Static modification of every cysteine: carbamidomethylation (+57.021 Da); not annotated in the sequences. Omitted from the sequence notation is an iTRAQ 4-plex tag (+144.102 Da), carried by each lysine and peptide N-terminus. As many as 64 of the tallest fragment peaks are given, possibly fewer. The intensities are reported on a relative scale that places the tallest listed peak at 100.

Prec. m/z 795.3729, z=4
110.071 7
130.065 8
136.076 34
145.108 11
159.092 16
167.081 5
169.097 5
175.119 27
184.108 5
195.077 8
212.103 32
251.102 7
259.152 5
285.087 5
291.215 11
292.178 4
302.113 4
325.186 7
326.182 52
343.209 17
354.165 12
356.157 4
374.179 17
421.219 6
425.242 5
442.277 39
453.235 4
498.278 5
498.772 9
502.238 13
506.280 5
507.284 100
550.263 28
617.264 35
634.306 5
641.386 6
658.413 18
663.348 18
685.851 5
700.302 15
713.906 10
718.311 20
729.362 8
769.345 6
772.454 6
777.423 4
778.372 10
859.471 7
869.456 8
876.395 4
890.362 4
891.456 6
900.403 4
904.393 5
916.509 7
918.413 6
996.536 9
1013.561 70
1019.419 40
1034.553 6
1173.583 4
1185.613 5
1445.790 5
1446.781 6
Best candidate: NDQDTWDYTNPNLSGQGDPGSNPNKR, 0.99
Formula: C127[13C]6H200N40[15N]2O49
Calculated monoisotopic mass: 3177.4591 Da
Intensity explained: 63%
Taxon: Mus musculus
Neutral mass: 3177.462 Da
Stretches of unproven order: Y8-N10, P11-L13, G15-Q16, G17-D18, G20-S21, P23-K25
Peak annotations: 136.076 immonium Y, 145.108 intact tag, 159.092 immonium W, 175.119 y1, 184.108 NP-CO internal, 212.103 NP internal, 259.152 b1, 302.113 WD internal, 325.186 PNL internal, 356.157 PGSN internal, 374.179 b2, 498.278 y8-H2O^2, 498.772 y8-NH3^2, 502.238 b3, 507.284 y8^2, 617.264 b4, 641.386 y4-NH3, 658.413 y4, 685.851 y12^2, 700.302 b5-H2O, 718.311 b5, 729.362 y13^2, 772.454 y5, 876.395 a6, 891.456 y16^2, 904.393 b6, 916.509 y7, 996.536 y8-NH3, 1013.561 y8, 1019.419 b7, 1185.613 y10

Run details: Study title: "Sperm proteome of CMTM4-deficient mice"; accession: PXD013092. The specimen is from Mus musculus. Sample details: material: sperm; itraq mix: Cmtm4 knockout and wild type. Enzyme used for proteolysis: trypsin. Measurements were performed with Q Exactive as the instrument.